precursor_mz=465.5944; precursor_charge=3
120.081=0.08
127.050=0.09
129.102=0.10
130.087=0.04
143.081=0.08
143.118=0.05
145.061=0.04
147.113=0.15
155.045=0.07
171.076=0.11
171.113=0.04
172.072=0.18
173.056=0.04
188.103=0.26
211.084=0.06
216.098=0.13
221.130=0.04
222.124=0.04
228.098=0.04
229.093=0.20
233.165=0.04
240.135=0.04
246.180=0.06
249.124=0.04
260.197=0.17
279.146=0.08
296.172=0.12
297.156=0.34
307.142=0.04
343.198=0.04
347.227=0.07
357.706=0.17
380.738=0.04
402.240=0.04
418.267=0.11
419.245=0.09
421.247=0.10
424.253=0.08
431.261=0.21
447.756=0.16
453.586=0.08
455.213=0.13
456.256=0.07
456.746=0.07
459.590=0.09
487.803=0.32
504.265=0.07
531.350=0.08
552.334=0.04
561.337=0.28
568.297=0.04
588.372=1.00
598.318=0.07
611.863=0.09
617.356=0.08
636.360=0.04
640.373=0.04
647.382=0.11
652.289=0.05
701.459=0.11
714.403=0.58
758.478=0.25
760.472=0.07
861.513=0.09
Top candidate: DGTFLTLSKKER, probability 0.99
Mods: none | Molecular formula: C61H103N17O20 | Calculated monoisotopic mass: 1393.7565 Da | Precursor error: +3.5 ppm | Matched intensity: 21% | Cleavages seen: 7 of 11 | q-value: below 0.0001 | Protein: Small ribosomal subunit protein uS2 (rpsB, F0RC28) | Location: 124-135 | Protein's organism: Cellulophaga lytica | Neutral mass: 1393.761 Da
Assignments: Imm-F (120.081), a2 (145.061), b2-H2O (155.045), b2 (173.056), y6++ (380.738), y7++ (431.261), parent-H2O+++ (459.590), y8++ (487.803), y9-H2O++ (552.334), y9++ (561.337), y10++ (611.863), y11++ (640.373), y5 (647.382), y6 (760.472), y7 (861.513)
Further peaks fit a co-eluting peptide: GNGIGLATVK, charge 2, m/z 465.27; its peaks: y1 (147.113), b2 (172.072), b3 (229.093), y2 (246.180), y3 (347.227), y4 (418.267), y5 (531.350), y6 (588.372), y7 (701.459), y8 (758.478)

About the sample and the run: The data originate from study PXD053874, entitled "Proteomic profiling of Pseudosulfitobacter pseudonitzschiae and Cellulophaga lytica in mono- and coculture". Species in the dataset: Cellulophaga lytica and Pseudosulfitobacter pseudonitzschiae. Sample conditions: material: cells from agar colonies; medium: RMAR agar (1.2% agar). Enzyme: trypsin. MS instrument: Orbitrap Exploris 480 | fragmentation: HCD.